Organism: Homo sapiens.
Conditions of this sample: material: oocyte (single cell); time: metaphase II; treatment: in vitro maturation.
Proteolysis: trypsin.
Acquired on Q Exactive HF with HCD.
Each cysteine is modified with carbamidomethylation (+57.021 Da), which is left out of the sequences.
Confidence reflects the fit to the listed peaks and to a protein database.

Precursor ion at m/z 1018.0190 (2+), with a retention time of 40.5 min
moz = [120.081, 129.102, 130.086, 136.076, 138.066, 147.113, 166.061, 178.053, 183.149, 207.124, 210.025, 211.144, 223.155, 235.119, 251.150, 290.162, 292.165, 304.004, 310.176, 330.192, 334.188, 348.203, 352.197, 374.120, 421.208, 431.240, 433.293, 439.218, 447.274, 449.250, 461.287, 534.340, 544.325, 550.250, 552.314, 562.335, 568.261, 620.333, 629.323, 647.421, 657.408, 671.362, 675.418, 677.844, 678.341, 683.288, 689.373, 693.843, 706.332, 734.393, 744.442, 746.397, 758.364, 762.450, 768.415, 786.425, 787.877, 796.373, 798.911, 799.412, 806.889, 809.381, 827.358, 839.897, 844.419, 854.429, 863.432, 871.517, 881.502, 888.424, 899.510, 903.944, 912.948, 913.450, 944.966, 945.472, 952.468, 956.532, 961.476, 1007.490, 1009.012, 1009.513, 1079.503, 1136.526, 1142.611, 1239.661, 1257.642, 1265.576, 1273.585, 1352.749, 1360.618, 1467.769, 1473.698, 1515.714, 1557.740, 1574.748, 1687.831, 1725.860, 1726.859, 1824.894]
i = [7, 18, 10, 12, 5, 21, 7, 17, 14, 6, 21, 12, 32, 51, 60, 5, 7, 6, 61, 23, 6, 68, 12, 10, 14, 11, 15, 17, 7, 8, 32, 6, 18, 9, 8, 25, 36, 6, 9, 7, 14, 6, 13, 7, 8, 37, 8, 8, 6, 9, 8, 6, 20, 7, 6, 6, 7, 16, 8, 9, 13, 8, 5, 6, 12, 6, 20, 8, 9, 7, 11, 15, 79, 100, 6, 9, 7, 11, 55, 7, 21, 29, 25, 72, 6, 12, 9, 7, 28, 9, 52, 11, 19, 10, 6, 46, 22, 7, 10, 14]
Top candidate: IPHLTISHGPWIDEEYK
Assignment confidence: firm
Elemental formula: C95H139N23O27; Monoisotopic mass: 2034.0211 Da; Bond coverage: 15 of 16; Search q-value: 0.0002; Measured neutral mass: 2034.023 Da
Annotated peaks:
129.102  y1-H2O
130.086  y1-NH3
136.076  Y immonium
147.113  y1
183.149  a2
207.124  int. PH-CO
211.144  b2
223.155  int. HL-CO
235.119  int. PH
251.150  int. HL
292.165  y2-H2O
310.176  y2
330.192  b3-H2O
334.188  int. HLT-H2O
348.203  b3
352.197  int. HLT
374.120  int. DEE
421.208  y3-H2O
433.293  a4
439.218  y3
449.250  int. PHLT
461.287  b4
534.340  a5
544.325  b5-H2O
550.250  y4-H2O
562.335  b5
568.261  y4
620.333  b11++
647.421  a6
657.408  b6-H2O
675.418  b6
683.288  y5
734.393  b13++
744.442  b7-H2O
762.450  b7
787.877  y13++
796.373  y6
798.911  b14++
799.412  b14++ M+1
844.419  y14++
854.429  b15-H2O++
863.432  b15++
871.517  a8
881.502  b8-H2O
899.510  b8
903.944  y15-H2O++
912.948  y15++
913.450  y15++ M+1
944.966  b16++
945.472  b16++ M+1
952.468  y16-H2O++
956.532  b9
961.476  y16++
1009.012  precursor-H2O++
1009.513  precursor-NH3++
1079.503  y8
1136.526  y9
1239.661  b11
1273.585  y10
1352.749  b12
1360.618  y11
1467.769  b13
1473.698  y12
1574.748  y13
1687.831  y14
1725.860  b15
1726.859  b15 M+1
1824.894  y15